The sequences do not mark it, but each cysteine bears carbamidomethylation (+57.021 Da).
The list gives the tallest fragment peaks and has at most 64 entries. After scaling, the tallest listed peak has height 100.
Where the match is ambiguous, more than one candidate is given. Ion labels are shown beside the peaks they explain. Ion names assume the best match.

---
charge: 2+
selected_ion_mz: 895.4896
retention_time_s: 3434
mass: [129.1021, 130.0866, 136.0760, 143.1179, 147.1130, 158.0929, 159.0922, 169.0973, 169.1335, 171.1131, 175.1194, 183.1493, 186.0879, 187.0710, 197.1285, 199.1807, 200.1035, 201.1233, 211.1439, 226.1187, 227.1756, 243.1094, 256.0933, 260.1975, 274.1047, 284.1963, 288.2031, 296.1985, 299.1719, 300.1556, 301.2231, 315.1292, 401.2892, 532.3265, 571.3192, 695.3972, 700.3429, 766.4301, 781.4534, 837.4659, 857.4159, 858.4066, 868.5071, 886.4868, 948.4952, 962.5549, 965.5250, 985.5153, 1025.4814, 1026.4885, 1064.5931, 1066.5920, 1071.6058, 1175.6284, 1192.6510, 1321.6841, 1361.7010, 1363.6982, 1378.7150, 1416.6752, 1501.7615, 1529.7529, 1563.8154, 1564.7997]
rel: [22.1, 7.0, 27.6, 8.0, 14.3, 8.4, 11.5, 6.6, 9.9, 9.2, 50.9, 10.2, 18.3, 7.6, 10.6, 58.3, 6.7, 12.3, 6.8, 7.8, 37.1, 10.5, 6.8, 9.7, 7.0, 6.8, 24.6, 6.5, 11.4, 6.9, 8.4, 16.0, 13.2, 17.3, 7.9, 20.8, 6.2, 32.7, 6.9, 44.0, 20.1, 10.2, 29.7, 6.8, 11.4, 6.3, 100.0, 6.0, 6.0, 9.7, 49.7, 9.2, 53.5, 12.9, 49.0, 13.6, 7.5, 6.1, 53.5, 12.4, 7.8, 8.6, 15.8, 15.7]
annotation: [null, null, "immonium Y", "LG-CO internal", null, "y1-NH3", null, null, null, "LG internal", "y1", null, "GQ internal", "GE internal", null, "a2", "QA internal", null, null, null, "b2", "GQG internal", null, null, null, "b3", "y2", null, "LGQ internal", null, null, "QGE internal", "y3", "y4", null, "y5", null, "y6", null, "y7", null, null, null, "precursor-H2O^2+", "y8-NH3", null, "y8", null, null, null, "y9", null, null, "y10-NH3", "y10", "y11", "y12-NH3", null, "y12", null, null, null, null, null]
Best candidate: LLGQGEQVQAAYMLIR [0.99]
Formula: C79H132N22O23S
Error: +5.0 ppm
Backbone bonds with an ion: 14 of 15
Order taken from the database: none

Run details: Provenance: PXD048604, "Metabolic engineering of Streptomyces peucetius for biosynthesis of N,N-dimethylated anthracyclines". The sample was prepared from Streptomyces peucetius subsp. caesius. Proteolysis was carried out with trypsin. The measurements used Q Exactive HF as the mass spectrometer and HCD for fragmentation.